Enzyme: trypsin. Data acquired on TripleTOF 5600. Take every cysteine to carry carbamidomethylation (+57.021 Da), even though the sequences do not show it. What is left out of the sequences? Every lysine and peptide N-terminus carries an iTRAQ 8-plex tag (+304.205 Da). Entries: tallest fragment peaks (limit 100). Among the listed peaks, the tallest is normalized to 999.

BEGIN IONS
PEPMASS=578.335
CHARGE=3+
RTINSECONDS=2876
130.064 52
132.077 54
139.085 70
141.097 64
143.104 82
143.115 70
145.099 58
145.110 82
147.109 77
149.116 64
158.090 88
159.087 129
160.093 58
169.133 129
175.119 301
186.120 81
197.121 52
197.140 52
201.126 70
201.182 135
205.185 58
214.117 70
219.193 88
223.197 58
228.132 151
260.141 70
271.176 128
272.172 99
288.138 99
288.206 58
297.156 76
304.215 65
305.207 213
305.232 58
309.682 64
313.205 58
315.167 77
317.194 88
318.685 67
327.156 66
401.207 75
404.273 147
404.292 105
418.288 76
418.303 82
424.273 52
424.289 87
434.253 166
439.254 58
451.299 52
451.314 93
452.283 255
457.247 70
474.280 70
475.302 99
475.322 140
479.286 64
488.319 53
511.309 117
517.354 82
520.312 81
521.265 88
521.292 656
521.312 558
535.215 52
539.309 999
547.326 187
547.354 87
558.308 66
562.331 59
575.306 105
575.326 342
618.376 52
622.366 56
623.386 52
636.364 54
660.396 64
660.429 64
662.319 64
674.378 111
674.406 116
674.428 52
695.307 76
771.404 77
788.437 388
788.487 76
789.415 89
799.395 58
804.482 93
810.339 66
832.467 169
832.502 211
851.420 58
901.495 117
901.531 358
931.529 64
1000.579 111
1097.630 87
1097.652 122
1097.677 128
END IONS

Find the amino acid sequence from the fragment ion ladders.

Since the precursor at m/z 578.335 has charge 3+, its neutral mass is 1731.983 Da.

y ladder from the C-terminus, baseline water + proton = 19.018:
y1 175.119: +156.101 = R
y2 288.206: +113.087 = L/I
y3 474.280: +186.074 = W
y4 575.326: +101.046 = T
y5 674.406: +99.080 = V
y6 788.437: +114.031 = N
y7 901.531: +113.094 = L/I
y9 1097.652: +196.121 = a gap that fits P + V (order open)
The gap from the last y ion to the whole peptide (MH+) is 635.34, which corresponds to an unread stretch

b series, read from the N-terminus, beginning at a proton (1.007):
b1 452.283: +451.276 = F with the terminal +304.21
b2 539.309: +87.026 = S
b3 636.364: +97.055 = P
b5 832.502: +196.138 = a gap that fits P + V (order open)

The steps fix FSP<gap 196.138>LNVTWLR, where a mass stands for residues that they leave open. L stands for leucine or isoleucine, which have the same mass.

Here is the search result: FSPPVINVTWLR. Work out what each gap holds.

196.138: PV, 196.121 by calculation
The peptide's calculated mass is 1731.998 Da.

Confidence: very strong
Peaks accounted for: b2 at 539.309, b2-H2O at 521.312, y6 at 788.437, y7 at 901.531, y4 at 575.326, y1 at 175.119, b1 at 452.283, b5 at 832.502, y2-NH3 at 271.176, y9 at 1097.652, a2 at 511.309, y5 at 674.406, y8 at 1000.579, y1-NH3 at 158.090, a1 at 424.289, int. NVT at 315.167, y6-NH3 at 771.404, int. NVT-H2O at 297.156, y3-NH3 at 457.247, y3 at 474.280, y4-NH3 at 558.308, y2 at 288.206, b3 at 636.364